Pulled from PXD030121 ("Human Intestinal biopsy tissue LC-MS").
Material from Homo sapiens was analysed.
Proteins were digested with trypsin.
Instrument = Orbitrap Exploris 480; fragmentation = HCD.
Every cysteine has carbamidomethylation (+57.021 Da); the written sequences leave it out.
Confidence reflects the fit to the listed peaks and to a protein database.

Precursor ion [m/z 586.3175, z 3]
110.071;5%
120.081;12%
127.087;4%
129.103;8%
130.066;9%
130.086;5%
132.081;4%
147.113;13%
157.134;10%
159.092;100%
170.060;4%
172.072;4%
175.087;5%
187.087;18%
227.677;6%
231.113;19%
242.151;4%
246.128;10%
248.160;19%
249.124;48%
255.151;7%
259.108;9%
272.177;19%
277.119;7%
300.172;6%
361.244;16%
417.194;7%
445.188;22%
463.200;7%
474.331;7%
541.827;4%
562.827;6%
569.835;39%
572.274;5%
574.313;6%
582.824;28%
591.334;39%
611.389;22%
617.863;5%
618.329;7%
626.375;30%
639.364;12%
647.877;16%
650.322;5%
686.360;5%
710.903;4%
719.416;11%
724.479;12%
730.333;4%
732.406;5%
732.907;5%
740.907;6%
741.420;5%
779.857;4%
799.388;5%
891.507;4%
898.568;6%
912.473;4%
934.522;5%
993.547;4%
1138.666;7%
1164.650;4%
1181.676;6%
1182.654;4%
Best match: EFWLGNDK[+43.0058]IHLLTK - 85%
Monoisotopic mass: 1755.9308 Da
Mass error: -0.1 ppm
Intensity explained: 63%
Neutral mass: 1755.931 Da
Annotation:
* 110.071 = Imm-H
* 120.081 = Imm-F
* 129.103 = y1-18
* 130.086 = y1-17
* 147.113 = y1
* 159.092 = Imm-W
* 172.072 = internal-GN
* 248.160 = y2
* 249.124 = a2
* 259.108 = b2-18
* 272.177 = internal-WL-28
* 277.119 = b2
* 300.172 = internal-WL
* 361.244 = y3
* 445.188 = b3-18
* 463.200 = b3
* 474.331 = y4
* 562.827 = y9(2+)
* 582.824 = y10-17(2+)
* 591.334 = y10(2+)
* 611.389 = y5
* 639.364 = y11-17(2+)
* 647.877 = y11(2+)
* 724.479 = y6
* 730.333 = b6-17
* 732.406 = y12-17(2+)
* 732.907 = y12-17(2+) isotope
* 740.907 = y12(2+)
* 1164.650 = y10-17
* 1181.676 = y10